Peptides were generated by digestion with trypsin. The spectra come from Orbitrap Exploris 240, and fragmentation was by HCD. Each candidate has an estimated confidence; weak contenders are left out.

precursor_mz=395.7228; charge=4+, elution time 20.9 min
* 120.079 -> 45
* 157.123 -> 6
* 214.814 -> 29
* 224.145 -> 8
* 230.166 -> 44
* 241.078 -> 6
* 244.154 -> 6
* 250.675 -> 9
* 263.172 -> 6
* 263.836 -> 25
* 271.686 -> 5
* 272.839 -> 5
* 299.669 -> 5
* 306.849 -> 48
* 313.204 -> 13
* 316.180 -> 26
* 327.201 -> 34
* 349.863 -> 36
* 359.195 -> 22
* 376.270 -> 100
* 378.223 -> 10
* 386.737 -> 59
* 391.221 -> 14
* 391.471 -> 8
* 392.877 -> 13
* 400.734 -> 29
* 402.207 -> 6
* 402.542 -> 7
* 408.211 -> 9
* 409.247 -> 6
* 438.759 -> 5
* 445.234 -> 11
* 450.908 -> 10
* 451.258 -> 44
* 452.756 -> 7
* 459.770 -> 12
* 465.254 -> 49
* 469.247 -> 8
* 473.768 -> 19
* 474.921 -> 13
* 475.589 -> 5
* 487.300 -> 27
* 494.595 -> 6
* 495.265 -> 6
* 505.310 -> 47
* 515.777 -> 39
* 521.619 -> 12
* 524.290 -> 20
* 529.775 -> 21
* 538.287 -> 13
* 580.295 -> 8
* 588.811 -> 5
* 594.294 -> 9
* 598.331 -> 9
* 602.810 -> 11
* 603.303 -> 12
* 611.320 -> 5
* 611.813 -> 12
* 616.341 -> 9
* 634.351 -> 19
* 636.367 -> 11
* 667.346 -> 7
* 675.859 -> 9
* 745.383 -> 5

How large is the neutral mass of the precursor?
1578.862 Da, calculated as (m/z − 1.00728) × 4.

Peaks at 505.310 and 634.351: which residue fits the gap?
The gap comes to 129.041. The residue that fits is glutamate (E), residue mass 129.043.

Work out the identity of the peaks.
y(1) +K[TMT6plex] = 376.270 | y(2) +E = 505.310 | y(3) +E = 634.351 | b(2)++ +[TMT6plex]-RR = 271.686 | b(3)+++ +Q = 224.145 | b(4)++ +F = 409.247 | b(5)++ +E = 473.768 | b(5)+++ = 316.180 | b(6)++ +E = 538.287 | b(6)+++ = 359.195 | b(7)++ +E = 602.810 | b(7)+++ = 402.207 | y(2)-H2O = 487.300 | y(2)-H2O++ = 244.154 | y(3)-H2O = 616.341 | y(4)-H2O = 745.383 | y(7)-H2O++ = 588.811 | b(2)-NH3++ = 263.172 | b(3)-NH3++ = 327.201 | b(4)-NH3++ = 400.734 | b(5)-NH3++ = 465.254 | b(6)-NH3++ = 529.775 | b(7)-NH3++ = 594.294 | precursor-H2O++++ = 391.221 | precursor-NH3++++ = 391.471 | imm. F = 120.079 | tag ion = 230.166 | b(7)+++ M+1 = 402.542

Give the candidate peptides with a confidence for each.
1. [TMT6plex]-RRQFEEEK[TMT6plex] 98%

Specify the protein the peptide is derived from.
Septin-7 (Septin7, O55131), residues 400 to 407.